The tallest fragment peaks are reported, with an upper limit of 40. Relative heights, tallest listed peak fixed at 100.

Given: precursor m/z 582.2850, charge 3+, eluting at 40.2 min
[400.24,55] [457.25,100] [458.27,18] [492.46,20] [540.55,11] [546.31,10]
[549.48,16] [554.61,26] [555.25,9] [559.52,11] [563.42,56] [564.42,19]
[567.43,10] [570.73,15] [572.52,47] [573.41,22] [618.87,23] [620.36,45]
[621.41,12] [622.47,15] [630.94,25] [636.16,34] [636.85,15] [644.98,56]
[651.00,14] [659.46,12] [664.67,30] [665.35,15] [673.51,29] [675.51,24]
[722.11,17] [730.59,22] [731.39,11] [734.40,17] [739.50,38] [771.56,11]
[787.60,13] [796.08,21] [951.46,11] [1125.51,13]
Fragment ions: [(400.24, "y4"), (457.25, "y5 +G"), (620.36, "y6 +Y"), (734.40, "y7 +N"), (618.87, "y11²⁺"), (675.51, "y12²⁺ +L"), (739.50, "y13²⁺ +Q"), (796.08, "y14²⁺ +I"), (1125.51, "b10"), (644.98, "b11²⁺ +Y"), (673.51, "b12²⁺ +G"), (722.11, "b13²⁺ +P"), (563.42, "b10²⁺ or y15³⁺"), (458.27, "y5+i"), (621.41, "y6+i")]
Ranking:
- GPIQLSHN[Deamidated]YNYGPAGR, strong, 90%
Modified residues: deamidation on N8
Molecular formula: C77H113N23O24
Calculated monoisotopic mass: 1743.8329 Da
Mass error: +0.2 ppm
Bond coverage: 9 of 15
Observed mass: 1743.833 Da

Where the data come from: Peptides were produced with trypsin as the protease. Fragment spectra were generated by CID and measured on LTQ Orbitrap Velos. Fragments were measured at unit resolution, so match them within 0.5 m/z.